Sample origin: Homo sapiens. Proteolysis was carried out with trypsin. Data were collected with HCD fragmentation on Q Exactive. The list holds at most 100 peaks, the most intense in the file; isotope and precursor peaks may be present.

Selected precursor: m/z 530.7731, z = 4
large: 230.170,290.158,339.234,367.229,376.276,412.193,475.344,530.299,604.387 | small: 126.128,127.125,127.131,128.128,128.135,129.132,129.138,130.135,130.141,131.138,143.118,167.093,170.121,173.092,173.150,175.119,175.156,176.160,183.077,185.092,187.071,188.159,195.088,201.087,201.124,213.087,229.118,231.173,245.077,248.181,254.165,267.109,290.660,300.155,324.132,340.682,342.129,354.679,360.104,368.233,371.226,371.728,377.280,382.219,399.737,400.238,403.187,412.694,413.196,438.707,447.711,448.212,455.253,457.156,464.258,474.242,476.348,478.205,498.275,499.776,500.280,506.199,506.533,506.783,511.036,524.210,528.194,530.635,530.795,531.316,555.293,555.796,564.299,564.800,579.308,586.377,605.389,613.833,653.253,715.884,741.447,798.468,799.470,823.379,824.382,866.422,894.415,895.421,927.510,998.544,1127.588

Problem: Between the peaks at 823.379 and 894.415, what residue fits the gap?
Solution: Taking the difference yields 71.036, in agreement with alanine (A), residue mass 71.037.

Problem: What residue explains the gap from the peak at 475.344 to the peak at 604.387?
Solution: For a gap of 129.043, the match is glutamate (E), with residue mass 129.043.

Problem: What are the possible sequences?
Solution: [+229.1629]-HPDEDAVEAEGHEVK[+229.1629] 0.99

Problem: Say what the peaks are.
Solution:
- tag reporter, 126.128
- tag reporter, 127.125
- tag reporter, 127.131
- tag reporter, 128.128
- tag reporter, 128.135
- tag reporter, 129.132
- tag reporter, 129.138
- tag reporter, 130.135
- tag reporter, 130.141
- tag reporter, 131.138
- int(GH-CO), 167.093
- int(EA-CO), 173.092
- int(EA-H2O), 183.077
- int(PD-CO), 185.092
- int(DA), 187.071
- int(GH), 195.088
- int(EA), 201.087
- int(VE-CO), 201.124
- int(PD), 213.087
- int(VE), 229.118
- whole tag, 230.170
- whole tag isotope, 231.173
- int(DE), 245.077
- int(HE), 267.109
- b3^2+, 290.158
- b3^2+ isotope, 290.660
- int(AVE), 300.155
- int(EGH), 324.132
- a1, 339.234
- int(PDE), 342.129
- b4^2+, 354.679
- int(DED), 360.104
- b1, 367.229
- b1 isotope, 368.233
- y4^2+, 371.226
- y4^2+ isotope, 371.728
- y1, 376.276
- y1 isotope, 377.280
- y5^2+, 399.737
- y5^2+ isotope, 400.238
- b5-H2O^2+, 403.187
- b5^2+, 412.193
- b5^2+ isotope, 412.694
- b5^2+ 2nd isotope, 413.196
- b6-H2O^2+, 438.707
- b6^2+, 447.711
- b6^2+ isotope, 448.212
- y6-H2O^2+, 455.253
- int(PDED), 457.156
- y6^2+, 464.258
- y2, 475.344
- y2 isotope, 476.348
- y7^2+, 499.776
- y7^2+ isotope, 500.280
- int(PDEDA), 528.194
- y8-H2O^2+, 555.293
- y8-H2O^2+ isotope, 555.796
- y8^2+, 564.299
- y8^2+ isotope, 564.800
- b3, 579.308
- y3-H2O, 586.377
- y3, 604.387
- y3 isotope, 605.389
- y9^2+, 613.833
- y4, 741.447
- y5, 798.468
- y5 isotope, 799.470
- b5, 823.379
- b5 isotope, 824.382
- a6, 866.422
- b6, 894.415
- b6 isotope, 895.421
- y6, 927.510
- y7, 998.544
- y8, 1127.588

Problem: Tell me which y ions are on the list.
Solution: y1, y2, y3, y4, y5, y6, y7, y8 and y9.